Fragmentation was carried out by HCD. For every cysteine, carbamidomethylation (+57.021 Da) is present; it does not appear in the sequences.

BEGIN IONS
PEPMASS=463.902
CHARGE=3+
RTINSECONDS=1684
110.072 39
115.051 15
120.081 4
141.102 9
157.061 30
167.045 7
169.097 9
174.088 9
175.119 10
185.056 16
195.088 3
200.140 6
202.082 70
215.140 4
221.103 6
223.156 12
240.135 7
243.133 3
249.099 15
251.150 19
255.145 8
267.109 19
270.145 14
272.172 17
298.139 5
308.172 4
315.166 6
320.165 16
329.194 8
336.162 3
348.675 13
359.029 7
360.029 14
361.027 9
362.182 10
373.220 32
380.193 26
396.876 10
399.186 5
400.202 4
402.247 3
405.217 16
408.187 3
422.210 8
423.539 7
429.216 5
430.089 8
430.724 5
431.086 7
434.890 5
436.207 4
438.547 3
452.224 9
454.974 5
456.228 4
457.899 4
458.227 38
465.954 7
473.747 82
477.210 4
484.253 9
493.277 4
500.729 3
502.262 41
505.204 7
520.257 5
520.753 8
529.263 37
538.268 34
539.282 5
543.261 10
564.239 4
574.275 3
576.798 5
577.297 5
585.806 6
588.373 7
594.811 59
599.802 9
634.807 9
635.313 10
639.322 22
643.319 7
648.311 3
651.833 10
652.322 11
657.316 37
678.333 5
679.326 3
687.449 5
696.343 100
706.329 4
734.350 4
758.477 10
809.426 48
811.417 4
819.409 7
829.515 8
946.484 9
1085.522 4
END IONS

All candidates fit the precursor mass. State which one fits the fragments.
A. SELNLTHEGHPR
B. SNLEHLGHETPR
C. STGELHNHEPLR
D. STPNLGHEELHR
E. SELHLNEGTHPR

Choice B, SNLEHLGHETPR.

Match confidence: almost certain
Annotated peaks: {"imm H": 110.07, "a2": 174.09, "y1": 175.12, "b2-17": 185.06, "GH internal": 195.09, "b2": 202.08, "LE-28 internal": 215.14, "HL-28 internal": 223.16, "LE internal": 243.13, "EH-18 internal": 249.10, "HL internal": 251.15, "y2-17": 255.15, "EH internal": 267.11, "y2": 272.17, "b3-17": 298.14, "HLG internal": 308.17, "b3": 315.17, "y5^2": 320.17, "y6^2": 348.68, "LEH-18 internal": 362.18, "y3": 373.22, "LEH internal": 380.19, "y10^3": 396.88, "y7^2": 405.22, "y11^3": 434.89, "b8-17^2": 436.21, "parent-18^3": 457.90, "parent-17^3": 458.23, "y8^2": 473.75, "y4-18": 484.25, "LEHL internal": 493.28, "b9-17^2": 500.73, "y4": 502.26, "y9-18^2": 529.26, "y9^2": 538.27, "b5-17": 564.24, "y10-18^2": 585.81, "y10^2": 594.81, "y5": 639.32, "y11-17^2": 643.32, "y11^2": 651.83, "y6-18": 678.33, "y6": 696.34, "b7-17": 734.35, "y7": 809.43, "y8": 946.48}